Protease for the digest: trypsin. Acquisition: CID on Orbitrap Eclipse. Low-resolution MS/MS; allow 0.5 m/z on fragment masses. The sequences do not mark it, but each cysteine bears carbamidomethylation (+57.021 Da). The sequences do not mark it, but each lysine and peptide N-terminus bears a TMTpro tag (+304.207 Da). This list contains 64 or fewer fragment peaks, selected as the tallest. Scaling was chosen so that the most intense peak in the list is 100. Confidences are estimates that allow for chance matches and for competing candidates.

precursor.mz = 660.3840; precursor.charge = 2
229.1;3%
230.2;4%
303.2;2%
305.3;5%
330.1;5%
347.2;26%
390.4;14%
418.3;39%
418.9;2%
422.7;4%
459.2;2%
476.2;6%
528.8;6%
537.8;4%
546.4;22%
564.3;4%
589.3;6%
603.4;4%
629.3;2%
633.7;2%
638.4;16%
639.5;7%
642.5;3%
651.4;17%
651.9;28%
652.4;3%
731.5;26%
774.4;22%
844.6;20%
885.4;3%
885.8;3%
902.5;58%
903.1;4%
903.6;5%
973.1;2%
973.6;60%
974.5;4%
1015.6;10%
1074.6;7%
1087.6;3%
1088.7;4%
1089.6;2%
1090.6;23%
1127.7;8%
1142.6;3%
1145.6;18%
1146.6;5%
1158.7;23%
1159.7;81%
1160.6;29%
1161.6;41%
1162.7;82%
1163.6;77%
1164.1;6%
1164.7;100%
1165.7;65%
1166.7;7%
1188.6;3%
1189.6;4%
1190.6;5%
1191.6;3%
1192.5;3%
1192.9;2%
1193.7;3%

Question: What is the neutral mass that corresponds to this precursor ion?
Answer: 1318.753 Da. Working: subtract the proton mass 1.00728 from the m/z, then multiply by 2.

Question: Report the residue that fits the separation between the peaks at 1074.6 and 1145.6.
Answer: The gap equals 71.0 and corresponds to alanine (A), which has a residue mass of 71.0.

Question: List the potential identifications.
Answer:
- LQGQIETAR: 0.99

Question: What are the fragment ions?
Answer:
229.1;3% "y2-NH3"
230.2;4% "unassigned"
303.2;2% "unassigned"
305.3;5% "unassigned"
330.1;5% "y3-NH3"
347.2;26% "y3"
390.4;14% "a1"
418.3;39% "b1"
418.9;2% "unassigned"
422.7;4% "unassigned"
459.2;2% "y4-NH3"
476.2;6% "y4"
528.8;6% "unassigned"
537.8;4% "unassigned"
546.4;22% "b2"
564.3;4% "unassigned"
589.3;6% "y5"
603.4;4% "b3"
629.3;2% "unassigned"
633.7;2% "unassigned"
638.4;16% "unassigned"
639.5;7% "unassigned"
642.5;3% "unassigned"
651.4;17% "precursor-H2O^2"
651.9;28% "unassigned"
652.4;3% "unassigned"
731.5;26% "b4"
774.4;22% "y7"
844.6;20% "b5"
885.4;3% "y8-NH3"
885.8;3% "unassigned"
902.5;58% "y8"
903.1;4% "unassigned"
903.6;5% "unassigned"
973.1;2% "unassigned"
973.6;60% "b6"
974.5;4% "b6 isotope"
1015.6;10% "unassigned"
1074.6;7% "b7"
1087.6;3% "unassigned"
1088.7;4% "unassigned"
1089.6;2% "unassigned"
1090.6;23% "unassigned"
1127.7;8% "b8-H2O"
1142.6;3% "unassigned"
1145.6;18% "b8"
1146.6;5% "b8 isotope"
1158.7;23% "unassigned"
1159.7;81% "unassigned"
1160.6;29% "unassigned"
1161.6;41% "unassigned"
1162.7;82% "unassigned"
1163.6;77% "unassigned"
1164.1;6% "unassigned"
1164.7;100% "unassigned"
1165.7;65% "unassigned"
1166.7;7% "unassigned"
1188.6;3% "unassigned"
1189.6;4% "unassigned"
1190.6;5% "unassigned"
1191.6;3% "unassigned"
1192.5;3% "unassigned"
1192.9;2% "unassigned"
1193.7;3% "unassigned"

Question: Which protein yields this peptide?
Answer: ATPase involved in DNA repair (KY5_1296, A0A291Q4B5), residues 368 to 376.

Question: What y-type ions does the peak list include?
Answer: y3, y4, y5, y7 and y8.

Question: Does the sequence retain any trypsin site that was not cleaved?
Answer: None.